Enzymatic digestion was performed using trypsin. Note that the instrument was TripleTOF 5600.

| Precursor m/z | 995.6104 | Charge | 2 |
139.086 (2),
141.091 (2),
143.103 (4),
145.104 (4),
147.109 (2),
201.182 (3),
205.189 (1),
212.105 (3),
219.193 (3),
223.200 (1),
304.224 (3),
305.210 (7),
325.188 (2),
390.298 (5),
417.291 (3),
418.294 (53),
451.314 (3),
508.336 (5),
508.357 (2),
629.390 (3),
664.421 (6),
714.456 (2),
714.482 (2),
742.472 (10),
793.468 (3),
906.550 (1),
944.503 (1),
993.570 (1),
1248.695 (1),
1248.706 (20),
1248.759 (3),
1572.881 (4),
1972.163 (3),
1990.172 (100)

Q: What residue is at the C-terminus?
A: Residue: lysine (K).

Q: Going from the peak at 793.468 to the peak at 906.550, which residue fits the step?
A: The separation is 113.082, consistent with leucine or isoleucine (L/I) at residue mass 113.084.

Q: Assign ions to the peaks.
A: 305.210 [intact tag], 390.298 [a1], 418.294 [b1], 451.314 [y1], 508.336 [y2], 629.390 [b3], 664.421 [y4], 714.482 [a4], 742.472 [b4], 793.468 [y5], 906.550 [y6], 1248.706 [y10], 1572.881 [y13], 1990.172 [precursor]

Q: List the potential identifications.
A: (+304.21)-LPNLPGTSIEGVGK(+304.21) [99%]

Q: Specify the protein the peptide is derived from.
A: transketolase (Ahy_A02g006335, A0A445EA33), residues 598 to 611; number of other genes with the same peptide: 1.